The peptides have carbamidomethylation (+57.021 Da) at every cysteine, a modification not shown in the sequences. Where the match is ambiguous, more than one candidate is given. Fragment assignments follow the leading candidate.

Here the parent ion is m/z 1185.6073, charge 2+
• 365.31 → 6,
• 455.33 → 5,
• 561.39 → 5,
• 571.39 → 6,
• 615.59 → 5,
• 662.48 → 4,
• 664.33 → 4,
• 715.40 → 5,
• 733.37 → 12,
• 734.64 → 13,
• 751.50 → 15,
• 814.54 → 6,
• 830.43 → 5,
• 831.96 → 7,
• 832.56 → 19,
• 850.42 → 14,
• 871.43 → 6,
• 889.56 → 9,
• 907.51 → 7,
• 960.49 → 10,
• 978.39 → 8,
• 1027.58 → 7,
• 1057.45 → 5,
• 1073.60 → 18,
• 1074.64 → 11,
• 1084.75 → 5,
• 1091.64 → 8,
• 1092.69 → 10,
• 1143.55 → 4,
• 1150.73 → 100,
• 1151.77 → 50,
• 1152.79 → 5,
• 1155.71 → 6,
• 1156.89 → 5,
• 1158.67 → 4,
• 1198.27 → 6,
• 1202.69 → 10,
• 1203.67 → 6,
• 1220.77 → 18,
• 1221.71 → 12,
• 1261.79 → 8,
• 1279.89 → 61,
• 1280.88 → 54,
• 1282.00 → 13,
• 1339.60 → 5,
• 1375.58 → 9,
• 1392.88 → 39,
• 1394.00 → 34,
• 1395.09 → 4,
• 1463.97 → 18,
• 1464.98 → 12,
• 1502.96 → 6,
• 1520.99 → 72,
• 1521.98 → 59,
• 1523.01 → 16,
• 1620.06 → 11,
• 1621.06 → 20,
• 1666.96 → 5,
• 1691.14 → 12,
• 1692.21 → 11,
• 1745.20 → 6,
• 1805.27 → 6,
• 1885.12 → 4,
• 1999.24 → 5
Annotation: 615.59 = y5, 1150.73 = y9, 1279.89 = y10, 1392.88 = y11, 1463.97 = y12, 1520.99 = y13, 1620.06 = y14, 1691.14 = y15, 751.50 = b8, 850.42 = b9, 907.51 = b10, 978.39 = b11, 1091.64 = b12, 1220.77 = b13, 1885.12 = b18, 1261.79 = y10-H2O, 1502.96 = y13-H2O, 1805.27 = y16-NH3, 662.48 = b7-H2O, 733.37 = b8-H2O, 832.56 = b9-H2O, 889.56 = b10-H2O, 960.49 = b11-H2O, 1073.60 = b12-H2O, 1202.69 = b13-H2O, 1074.64 = b12-H2O isotope, 1151.77 = y9 isotope, 1203.67 = b13-H2O isotope, 1221.71 = b13 isotope, 1280.88 = y10 isotope, 1394.00 = y11 isotope, 1464.98 = y12 isotope, 1521.98 = y13 isotope, 1692.21 = y15 isotope
Candidates, best first:
#1 TADGGFMAVGALEPQFYELLIK [90%]
Modifications: none | Chemical formula: C110H168N24O32S | Monoisotopic mass: 2369.1977 Da | Error: +1.0 ppm | Bonds covered: 9 of 21 | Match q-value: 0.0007 | Residues whose order the peaks leave open: T1-M7, P14-Y17, L19-K22

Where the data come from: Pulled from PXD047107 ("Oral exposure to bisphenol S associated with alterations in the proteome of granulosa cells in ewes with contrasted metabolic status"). Derived from Ovis aries. Sample conditions: strain: Ile-de-France; material: granulosa cells from preovulatory follicles; fraction: gel band 3. Digestion: trypsin. These spectra were measured on LTQ Orbitrap Velos. Fragment m/z values are accurate only to about 0.5.